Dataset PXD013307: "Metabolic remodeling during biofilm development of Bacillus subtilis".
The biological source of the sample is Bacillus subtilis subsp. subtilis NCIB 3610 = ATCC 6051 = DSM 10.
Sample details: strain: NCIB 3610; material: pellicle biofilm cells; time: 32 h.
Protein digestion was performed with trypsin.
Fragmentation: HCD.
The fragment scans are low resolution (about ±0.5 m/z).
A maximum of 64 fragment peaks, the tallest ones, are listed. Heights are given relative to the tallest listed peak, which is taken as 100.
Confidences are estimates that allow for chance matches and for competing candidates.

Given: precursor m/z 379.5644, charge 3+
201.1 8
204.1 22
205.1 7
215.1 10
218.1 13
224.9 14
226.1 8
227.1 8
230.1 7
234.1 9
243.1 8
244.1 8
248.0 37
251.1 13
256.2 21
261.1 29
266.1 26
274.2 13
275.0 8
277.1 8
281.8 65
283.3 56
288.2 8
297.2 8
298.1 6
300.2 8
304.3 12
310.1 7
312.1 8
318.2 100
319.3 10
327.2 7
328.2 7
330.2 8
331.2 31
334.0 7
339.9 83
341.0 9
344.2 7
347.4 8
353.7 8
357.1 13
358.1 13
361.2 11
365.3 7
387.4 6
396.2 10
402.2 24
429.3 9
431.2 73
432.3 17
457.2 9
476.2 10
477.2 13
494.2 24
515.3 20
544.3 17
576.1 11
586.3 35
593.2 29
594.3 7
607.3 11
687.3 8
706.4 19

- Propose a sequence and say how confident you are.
  * HKIDVLLGGGK (99%)

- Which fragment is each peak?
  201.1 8 none
204.1 22 y2
205.1 7 none
215.1 10 none
218.1 13 none
224.9 14 none
226.1 8 none
227.1 8 none
230.1 7 none
234.1 9 none
243.1 8 y3-H2O
244.1 8 none
248.0 37 none
251.1 13 none
256.2 21 none
261.1 29 y3
266.1 26 b2
274.2 13 none
275.0 8 none
277.1 8 none
281.8 65 none
283.3 56 none
288.2 8 b5-H2O^2
297.2 8 b5^2
298.1 6 none
300.2 8 none
304.3 12 none
310.1 7 none
312.1 8 none
318.2 100 y4
319.3 10 none
327.2 7 none
328.2 7 none
330.2 8 none
331.2 31 b10^3
334.0 7 none
339.9 83 none
341.0 9 none
344.2 7 none
347.4 8 none
353.7 8 b6^2
357.1 13 none
358.1 13 none
361.2 11 b3-H2O
365.3 7 none
387.4 6 none
396.2 10 none
402.2 24 none
429.3 9 none
431.2 73 y5
432.3 17 y5 iso1
457.2 9 none
476.2 10 b4-H2O
477.2 13 b4-NH3
494.2 24 b4
515.3 20 none
544.3 17 y6
576.1 11 none
586.3 35 none
593.2 29 b5
594.3 7 b5 iso1
607.3 11 none
687.3 8 none
706.4 19 b6

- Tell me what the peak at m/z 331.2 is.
  m/z 331.2 is labelled b10^3, which refers to the first 10 residues (HKIDVLLGGG), charge 3+.

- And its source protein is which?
  Alkaline phosphatase 3 (phoB, P19405), residues 184 to 194 (shared; other genes: 1).

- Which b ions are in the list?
  b2, b4, b5, b6 and b10.